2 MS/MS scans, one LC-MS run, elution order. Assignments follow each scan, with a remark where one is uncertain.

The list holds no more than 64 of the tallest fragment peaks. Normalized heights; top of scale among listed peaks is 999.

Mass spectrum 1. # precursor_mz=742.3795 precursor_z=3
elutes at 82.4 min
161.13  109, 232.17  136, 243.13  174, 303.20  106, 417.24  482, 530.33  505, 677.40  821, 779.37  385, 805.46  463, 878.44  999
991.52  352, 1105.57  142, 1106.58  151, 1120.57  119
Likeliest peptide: no peptide assigned

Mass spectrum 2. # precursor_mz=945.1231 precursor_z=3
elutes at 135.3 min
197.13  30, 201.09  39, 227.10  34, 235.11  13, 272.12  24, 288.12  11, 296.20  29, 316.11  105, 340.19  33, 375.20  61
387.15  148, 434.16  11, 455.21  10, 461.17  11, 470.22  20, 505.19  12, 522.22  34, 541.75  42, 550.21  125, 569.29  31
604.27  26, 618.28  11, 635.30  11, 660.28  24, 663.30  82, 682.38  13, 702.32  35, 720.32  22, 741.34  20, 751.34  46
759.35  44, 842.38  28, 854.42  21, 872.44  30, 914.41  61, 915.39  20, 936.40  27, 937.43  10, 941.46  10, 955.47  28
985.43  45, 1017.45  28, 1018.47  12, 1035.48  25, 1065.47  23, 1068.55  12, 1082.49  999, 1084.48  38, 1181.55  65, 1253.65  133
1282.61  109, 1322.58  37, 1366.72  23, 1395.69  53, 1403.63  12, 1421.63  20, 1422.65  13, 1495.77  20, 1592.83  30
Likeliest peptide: unassigned

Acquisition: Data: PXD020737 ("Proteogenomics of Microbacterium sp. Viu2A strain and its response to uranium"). organism=Microbacterium sp. Shotgun proteomics of the bacterium Microbacterium sp. Viu2A exposed to 10 µM uranyl nitrate versus an unexposed control. Cells were sampled 30 min, 4 h and 24 h after exposure, and proteins were identified against a database derived from the strain's complete genome. The sample: strain: Viu2A. Peptides were produced with trypsin as the protease. The instrument used was Q Exactive HF.